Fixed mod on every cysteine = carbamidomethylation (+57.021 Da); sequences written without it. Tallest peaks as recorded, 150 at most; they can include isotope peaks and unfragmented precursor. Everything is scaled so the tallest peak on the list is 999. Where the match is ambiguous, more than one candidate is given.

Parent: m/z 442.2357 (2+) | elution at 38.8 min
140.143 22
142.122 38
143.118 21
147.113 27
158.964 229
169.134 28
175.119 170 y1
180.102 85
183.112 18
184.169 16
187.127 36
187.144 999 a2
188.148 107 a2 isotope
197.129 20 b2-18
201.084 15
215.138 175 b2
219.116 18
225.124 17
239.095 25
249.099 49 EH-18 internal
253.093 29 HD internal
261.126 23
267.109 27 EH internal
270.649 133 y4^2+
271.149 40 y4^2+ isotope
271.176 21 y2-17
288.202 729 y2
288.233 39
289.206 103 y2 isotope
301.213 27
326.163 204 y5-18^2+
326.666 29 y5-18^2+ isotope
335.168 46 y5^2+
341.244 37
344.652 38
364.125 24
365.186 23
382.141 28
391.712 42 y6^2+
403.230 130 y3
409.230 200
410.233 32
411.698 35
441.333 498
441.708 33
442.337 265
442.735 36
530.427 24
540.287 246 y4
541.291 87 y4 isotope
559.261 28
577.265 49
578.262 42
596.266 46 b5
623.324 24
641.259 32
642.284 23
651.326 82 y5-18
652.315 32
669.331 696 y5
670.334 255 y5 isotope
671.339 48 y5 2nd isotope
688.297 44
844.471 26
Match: TIEHDLR (0.99)
Molecular formula: C37H62N12O13
Mass error: +1.0 ppm
Backbone bonds with an ion: 6 of 6
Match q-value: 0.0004
Species: Bdellovibrio bacteriovorus

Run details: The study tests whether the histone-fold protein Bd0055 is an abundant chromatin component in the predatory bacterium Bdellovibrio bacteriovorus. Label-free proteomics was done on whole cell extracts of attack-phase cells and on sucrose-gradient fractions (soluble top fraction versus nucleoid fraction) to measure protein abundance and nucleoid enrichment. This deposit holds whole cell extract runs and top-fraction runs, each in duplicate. Sample details: organism: Bdellovibrio bacteriovorus; material: cells; extract: whole cell extract; method: Q Exactive, HCD, 120 min gradient. Proteins were cut into peptides with trypsin. How were the ions fragmented? By HCD.